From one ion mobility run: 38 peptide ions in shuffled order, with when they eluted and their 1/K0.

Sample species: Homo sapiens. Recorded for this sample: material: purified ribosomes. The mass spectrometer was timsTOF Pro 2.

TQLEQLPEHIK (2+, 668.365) RT 43.1 min; 1/K0 = 0.978
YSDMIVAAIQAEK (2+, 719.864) RT 74.7 min; 1/K0 = 1.088
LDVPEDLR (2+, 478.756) RT 52.6 min; 1/K0 = 0.824
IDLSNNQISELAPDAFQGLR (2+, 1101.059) RT 97.6 min; 1/K0 = 1.226
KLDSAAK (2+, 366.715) RT 3.7 min; 1/K0 = 0.726
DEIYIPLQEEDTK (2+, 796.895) RT 73.7 min; 1/K0 = 1.022
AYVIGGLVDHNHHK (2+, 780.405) RT 30.8 min; 1/K0 = 1.099
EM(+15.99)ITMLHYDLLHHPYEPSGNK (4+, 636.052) RT 65.2 min; 1/K0 = 0.910
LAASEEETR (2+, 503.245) RT 12.5 min; 1/K0 = 0.816
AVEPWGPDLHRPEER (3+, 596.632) RT 43.8 min; 1/K0 = 0.824
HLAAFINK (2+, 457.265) RT 33.0 min; 1/K0 = 0.783
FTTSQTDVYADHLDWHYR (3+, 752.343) RT 62.5 min; 1/K0 = 0.969
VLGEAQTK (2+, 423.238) RT 13.7 min; 1/K0 = 0.751
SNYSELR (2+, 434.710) RT 18.8 min; 1/K0 = 0.773
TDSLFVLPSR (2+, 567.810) RT 76.1 min; 1/K0 = 0.877
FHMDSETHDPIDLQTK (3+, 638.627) RT 49.1 min; 1/K0 = 0.818
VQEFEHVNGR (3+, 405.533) RT 19.4 min; 1/K0 = 0.721
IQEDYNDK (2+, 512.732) RT 13.4 min; 1/K0 = 0.819
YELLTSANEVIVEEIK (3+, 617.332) RT 93.9 min; 1/K0 = 0.877
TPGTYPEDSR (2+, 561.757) RT 16.7 min; 1/K0 = 0.862
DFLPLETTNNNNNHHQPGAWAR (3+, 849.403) RT 62.0 min; 1/K0 = 0.996
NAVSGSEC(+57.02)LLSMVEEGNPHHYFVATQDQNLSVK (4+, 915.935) RT 87.0 min; 1/K0 = 1.030
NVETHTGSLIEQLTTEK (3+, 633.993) RT 65.1 min; 1/K0 = 0.874
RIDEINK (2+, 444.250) RT 11.8 min; 1/K0 = 0.784
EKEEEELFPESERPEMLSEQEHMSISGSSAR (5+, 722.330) RT 64.8 min; 1/K0 = 0.945
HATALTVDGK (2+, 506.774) RT 16.4 min; 1/K0 = 0.845
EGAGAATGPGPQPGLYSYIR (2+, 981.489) RT 70.4 min; 1/K0 = 1.136
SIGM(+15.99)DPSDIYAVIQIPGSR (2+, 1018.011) RT 95.9 min; 1/K0 = 1.156
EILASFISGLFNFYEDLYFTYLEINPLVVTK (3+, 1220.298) RT 108.0 min; 1/K0 = 1.149
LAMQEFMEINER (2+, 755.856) RT 79.0 min; 1/K0 = 1.002
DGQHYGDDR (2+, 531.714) RT 8.9 min; 1/K0 = 0.848
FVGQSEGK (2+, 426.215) RT 12.4 min; 1/K0 = 0.765
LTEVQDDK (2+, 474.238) RT 13.2 min; 1/K0 = 0.792
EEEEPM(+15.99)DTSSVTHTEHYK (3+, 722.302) RT 20.0 min; 1/K0 = 0.912
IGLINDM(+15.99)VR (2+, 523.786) RT 51.4 min; 1/K0 = 0.856
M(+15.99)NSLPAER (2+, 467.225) RT 17.1 min; 1/K0 = 0.802
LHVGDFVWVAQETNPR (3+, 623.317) RT 79.0 min; 1/K0 = 0.843
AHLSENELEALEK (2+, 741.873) RT 48.6 min; 1/K0 = 0.984